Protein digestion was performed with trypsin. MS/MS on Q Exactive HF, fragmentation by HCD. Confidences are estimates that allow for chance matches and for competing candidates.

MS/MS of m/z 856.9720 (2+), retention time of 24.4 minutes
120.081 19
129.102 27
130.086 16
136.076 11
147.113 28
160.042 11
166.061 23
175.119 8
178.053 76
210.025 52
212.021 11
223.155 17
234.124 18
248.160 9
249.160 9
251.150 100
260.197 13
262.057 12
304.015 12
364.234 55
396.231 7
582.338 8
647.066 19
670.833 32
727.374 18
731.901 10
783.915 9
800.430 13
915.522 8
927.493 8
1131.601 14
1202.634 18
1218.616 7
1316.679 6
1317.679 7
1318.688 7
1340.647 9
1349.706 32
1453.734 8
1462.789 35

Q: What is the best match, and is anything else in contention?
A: LHLFASEQREEIIK
Assignment confidence: 99%
Competing matches: n/a

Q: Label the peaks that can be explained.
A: 120.081 (imm F); 129.102 (y1-H2O); 130.086 (y1-NH3); 147.113 (y1); 223.155 (a2); 251.150 (b2); 260.197 (y2); 364.234 (b3); 582.338 (b5); 670.833 (b11++); 727.374 (b12++); 731.901 (y12++); 783.915 (b13++); 800.430 (y13++); 915.522 (y7); 1131.601 (y9); 1202.634 (y10); 1340.647 (b11); 1349.706 (y11); 1453.734 (b12); 1462.789 (y12)

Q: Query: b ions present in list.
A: b2, b3, b5, b11, b12 and b13.